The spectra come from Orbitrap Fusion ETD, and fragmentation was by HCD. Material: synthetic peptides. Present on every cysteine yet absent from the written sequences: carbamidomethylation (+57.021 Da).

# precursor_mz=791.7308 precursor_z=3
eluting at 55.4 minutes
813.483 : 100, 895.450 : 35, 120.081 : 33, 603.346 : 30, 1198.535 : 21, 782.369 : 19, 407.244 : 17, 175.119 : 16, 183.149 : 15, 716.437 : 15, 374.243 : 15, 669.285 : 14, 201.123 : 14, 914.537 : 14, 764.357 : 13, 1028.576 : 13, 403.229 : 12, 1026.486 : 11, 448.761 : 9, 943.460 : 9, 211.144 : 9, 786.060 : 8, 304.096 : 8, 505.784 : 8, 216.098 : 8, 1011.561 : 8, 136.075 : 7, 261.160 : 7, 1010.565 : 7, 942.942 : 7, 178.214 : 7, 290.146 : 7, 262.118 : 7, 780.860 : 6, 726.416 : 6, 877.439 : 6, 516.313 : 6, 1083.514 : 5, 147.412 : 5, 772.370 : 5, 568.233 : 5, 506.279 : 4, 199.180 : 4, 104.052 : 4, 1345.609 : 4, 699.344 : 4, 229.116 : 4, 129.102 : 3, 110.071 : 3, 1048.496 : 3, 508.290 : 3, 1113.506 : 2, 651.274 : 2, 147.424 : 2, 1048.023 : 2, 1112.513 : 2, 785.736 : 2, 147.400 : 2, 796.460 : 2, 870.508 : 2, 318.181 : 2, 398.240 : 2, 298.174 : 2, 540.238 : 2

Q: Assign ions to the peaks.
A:
ion	m/z
y(1)	175.119
y(2)	290.146
y(3)	403.229
y(4)	516.313
y(5)	603.346
y(6)	716.437
y(7)	813.483
y(7)^2+	407.244
y(8)	914.537
y(9)	1028.576
b(2)	229.116
b(5)	568.233
b(6)	669.285
b(7)	782.369
b(8)	895.450
b(9)	1026.486
b(10)	1083.514
b(11)	1198.535
b(12)	1345.609
b(14)^2+	780.860
y(7)-NH3	796.460
y(7)-H2O^2+	398.240
y(8)-H2O^2+	448.761
y(9)-H2O	1010.565
y(9)-NH3	1011.561
y(9)-H2O^2+	505.784
y(9)-NH3^2+	506.279
b(6)-H2O	651.274
b(7)-H2O	764.357
b(8)-H2O	877.439
a(2)	201.123
a(5)	540.238
precursor-H2O^3+	785.736
precursor-NH3^3+	786.060
int PL-CO	183.149
int PL	211.144
int NT	216.098
int FN	262.118
int PLS	298.174
int MGD	304.096
Imm-M	104.052
Imm-H	110.071
Imm-F	120.081

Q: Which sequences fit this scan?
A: DLDSHTLIMGDFNTPLSILDR
Confidence: 99%

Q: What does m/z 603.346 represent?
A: What appears at m/z 603.346 is y(5), namely the last 5 residues (SILDR), charge 1+.